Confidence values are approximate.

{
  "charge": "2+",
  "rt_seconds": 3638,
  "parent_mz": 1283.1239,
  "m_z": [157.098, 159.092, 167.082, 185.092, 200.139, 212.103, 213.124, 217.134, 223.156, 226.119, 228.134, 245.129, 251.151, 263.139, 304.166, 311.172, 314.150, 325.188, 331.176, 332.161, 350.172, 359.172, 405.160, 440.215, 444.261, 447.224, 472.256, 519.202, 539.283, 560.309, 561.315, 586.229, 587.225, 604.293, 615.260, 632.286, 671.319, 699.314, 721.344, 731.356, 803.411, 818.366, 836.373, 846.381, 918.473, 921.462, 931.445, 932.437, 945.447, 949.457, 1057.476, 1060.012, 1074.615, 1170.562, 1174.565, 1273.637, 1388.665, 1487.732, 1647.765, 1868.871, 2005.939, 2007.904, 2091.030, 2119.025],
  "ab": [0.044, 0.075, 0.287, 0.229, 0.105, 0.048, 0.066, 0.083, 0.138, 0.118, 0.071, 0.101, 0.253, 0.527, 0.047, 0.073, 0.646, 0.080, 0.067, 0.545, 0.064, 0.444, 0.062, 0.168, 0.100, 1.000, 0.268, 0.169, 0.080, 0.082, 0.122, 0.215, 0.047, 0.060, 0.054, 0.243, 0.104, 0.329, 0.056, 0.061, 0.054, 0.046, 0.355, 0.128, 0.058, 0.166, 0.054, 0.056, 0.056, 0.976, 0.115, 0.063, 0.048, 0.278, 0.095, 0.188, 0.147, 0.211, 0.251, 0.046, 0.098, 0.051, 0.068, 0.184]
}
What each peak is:
- 263.139: y2
- 350.172: y3
- 447.224: y4
- 560.309: y5
- 918.473: y8
- 251.151: b2
- 561.315: b5
- 721.344: b6
- 836.373: b7
- 949.457: b8
- 1174.565: b10
- 1273.637: b11
- 1388.665: b12
- 1487.732: b13
- 1647.765: b14
- 2005.939: b17
- 2119.025: b18
- 1060.012: b18^2
- 245.129: y2-18
- 332.161: y3-18
- 803.411: y7-18
- 818.366: b7-18
- 931.445: b8-18
- 932.437: b8-17
- 223.156: a2
- 921.462: a8
- 2091.030: a18
- 157.098: int PS-28
- 167.082: int PS-18
- 185.092: int PS
- 200.139: int QV-28
- 212.103: int PN
- 226.119: int PQ
- 228.134: int QV
- 311.172: int PNV
- 325.188: int LPN
- 359.172: int PFN
- 405.160: int C[Carbamidomethyl]PF
- 440.215: int PQVD
- 472.256: int PFNI
- 519.202: int C[Carbamidomethyl]PFN
- 539.283: int PQVDV
- 586.229: int PNVC[Carbamidomethyl]D
- 699.314: int PNVC[Carbamidomethyl]DI
Peptide candidates:
1. HLPNVC[Carbamidomethyl]DIPQVDVC[Carbamidomethyl]PFNIPSFP [confident]
Mods: carbamidomethylation on C6 and carbamidomethylation on C14
Calculated monoisotopic mass: 2564.2192 Da
Precursor mass error: +5.5 ppm
Matched intensity: 79%
Measured neutral mass: 2564.233 Da

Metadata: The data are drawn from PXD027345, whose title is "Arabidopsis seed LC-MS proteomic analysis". Origin (species): Arabidopsis thaliana. The study follows total protein levels in Arabidopsis seeds at five physiological stages of germination: dry seed and 6, 26, 48 and 72 hours after imbibition, each in three biological replicates. The proteome was compared with total and polysome-associated mRNA from the same extracts to test whether changes in polysome association precede changes in protein abundance. Recorded for this sample: strain: Columbia-0; material: germinating seeds; genotype: wild type; extract: total protein, chloroform/methanol precipitation, tryptic digest. Digestion of the proteins employed trypsin. Measured on Q Exactive HF (HCD).